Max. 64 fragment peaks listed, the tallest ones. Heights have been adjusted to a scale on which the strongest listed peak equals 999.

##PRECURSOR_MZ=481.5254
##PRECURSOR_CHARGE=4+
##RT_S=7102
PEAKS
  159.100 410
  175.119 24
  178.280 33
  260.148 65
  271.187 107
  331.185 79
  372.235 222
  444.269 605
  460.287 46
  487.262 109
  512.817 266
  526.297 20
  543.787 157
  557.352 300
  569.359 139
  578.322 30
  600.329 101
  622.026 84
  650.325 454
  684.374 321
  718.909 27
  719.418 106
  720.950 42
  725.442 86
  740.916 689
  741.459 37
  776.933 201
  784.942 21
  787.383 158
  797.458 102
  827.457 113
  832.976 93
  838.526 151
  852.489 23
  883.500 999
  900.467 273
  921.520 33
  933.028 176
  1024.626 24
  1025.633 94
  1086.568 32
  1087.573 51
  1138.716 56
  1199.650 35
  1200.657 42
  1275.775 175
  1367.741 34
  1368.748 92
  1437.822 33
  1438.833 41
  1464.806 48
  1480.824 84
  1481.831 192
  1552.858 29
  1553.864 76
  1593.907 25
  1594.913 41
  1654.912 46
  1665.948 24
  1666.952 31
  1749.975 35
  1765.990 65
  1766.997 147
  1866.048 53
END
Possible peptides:
1. RPTDYHISVLAPILATR - almost certain
Modifications: none | Calculated mass: 1922.0738 Da | Bond coverage: 13 of 16 | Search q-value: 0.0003 | From protein: Transmembrane protein 278 (Tmem278, Q3TYP4) | Residues: 26-42 | Taxon: Mus musculus | Neutral mass: 1922.072 Da
What each peak is:
* 883.500 = c16^2+
* 740.916 = c13^2+
* 444.269 = z4
* 650.325 = c5
* 159.100 = z1
* 684.374 = c12^2+
* 557.352 = z5
* 900.467 = c7
* 512.817 = z10^2+
* 372.235 = c3
* 776.933 = z14^2+
* 1275.775 = z12+H
* 787.383 = c6
* 543.787 = c9^2+
* 838.526 = z8
* 569.359 = z11^2+
* 827.457 = z15^2+
* 487.262 = c4
* 271.187 = c2
* 719.418 = z13^2+
* 797.458 = c14^2+
* 600.329 = c10^2+
* 1025.633 = z10+H
* 832.976 = c15^2+
* 725.442 = z7
* 1480.824 = c13
* 331.185 = z3
* 1553.864 = z14+H
* 260.148 = z2
* 1765.990 = c16
* 1138.716 = z11+H
* 460.287 = y4
* 1654.912 = z15+H
* 1200.657 = c10 M+1
* 1438.833 = z13+H
* 1594.913 = c14 M+1
* 741.459 = y7
* 1199.650 = c10
* 1367.741 = c12
* 1437.822 = z13
* 1086.568 = c9
* 1552.858 = z14
* 1593.907 = c14
* 175.119 = y1
* 1024.626 = z10

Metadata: The sample analysed here came from Mus musculus. Recorded for this sample: material: hippocampal synaptosomes; treatment: DSSO cross-linking. Digestion protease: trypsin. Spectra were recorded on LTQ Orbitrap using ETD fragmentation.